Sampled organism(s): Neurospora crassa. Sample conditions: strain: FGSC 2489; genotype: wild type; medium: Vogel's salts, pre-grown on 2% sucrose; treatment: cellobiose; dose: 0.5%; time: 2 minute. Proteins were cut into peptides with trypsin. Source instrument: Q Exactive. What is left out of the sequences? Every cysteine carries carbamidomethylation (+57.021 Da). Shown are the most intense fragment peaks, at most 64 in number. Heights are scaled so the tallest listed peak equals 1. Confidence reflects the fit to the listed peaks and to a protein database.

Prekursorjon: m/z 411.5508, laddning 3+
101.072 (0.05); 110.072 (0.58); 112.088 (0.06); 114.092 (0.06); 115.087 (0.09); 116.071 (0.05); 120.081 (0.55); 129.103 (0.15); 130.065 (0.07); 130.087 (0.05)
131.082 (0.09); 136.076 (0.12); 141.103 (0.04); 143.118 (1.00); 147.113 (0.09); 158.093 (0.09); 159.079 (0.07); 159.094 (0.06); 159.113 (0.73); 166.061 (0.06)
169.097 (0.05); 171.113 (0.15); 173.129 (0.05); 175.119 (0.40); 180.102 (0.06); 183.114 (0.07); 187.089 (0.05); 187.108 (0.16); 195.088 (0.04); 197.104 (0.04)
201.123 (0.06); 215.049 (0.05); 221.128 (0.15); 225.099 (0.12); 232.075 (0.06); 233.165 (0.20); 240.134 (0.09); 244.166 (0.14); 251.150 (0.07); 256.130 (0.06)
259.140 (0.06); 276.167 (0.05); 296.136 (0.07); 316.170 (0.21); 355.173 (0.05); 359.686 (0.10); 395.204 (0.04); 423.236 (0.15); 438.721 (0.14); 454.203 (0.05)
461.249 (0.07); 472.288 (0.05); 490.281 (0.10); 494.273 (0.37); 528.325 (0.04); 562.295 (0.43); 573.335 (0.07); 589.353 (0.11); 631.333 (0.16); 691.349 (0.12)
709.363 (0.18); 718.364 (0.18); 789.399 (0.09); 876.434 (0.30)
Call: GLSVSASHAFTR
ID confidence: confident
Next best: none
Modifications: none; Elemental formula: C53H85N17O17; Calculated mass: 1231.6309 Da; Precursor mass error: -0.3 ppm; Intensity explained: 66%; Cleavages seen: 9 of 11; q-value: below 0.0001; Source protein: Aminomethyltransferase (NCU02727, Q7SGC2); Residues: 114-125; Observed mass: 1231.631 Da; Order taken from the database: G1-L2, S3-V4
Fragment assignments:
mz,ion
110.07,imm(H)
112.09,imm(R-NH3)
120.08,imm(F)
143.12,a2
158.09,y1-NH3
159.11,int(SV-CO)
169.10,int(SV-H2O)
171.11,b2
173.13,int(LS-CO)
175.12,y1
183.11,int(LS-H2O)
187.11,int(SV)
197.10,int(SH-CO)
201.12,int(LS)
225.10,int(SH)
240.13,b3-H2O
259.14,y2-NH3
276.17,y2
296.14,int(ASH)
316.17,y5++
359.69,y6++
395.20,y7++
423.24,y3
438.72,y8++
494.27,y4
631.33,y5
718.36,y6
789.40,y7
876.43,y8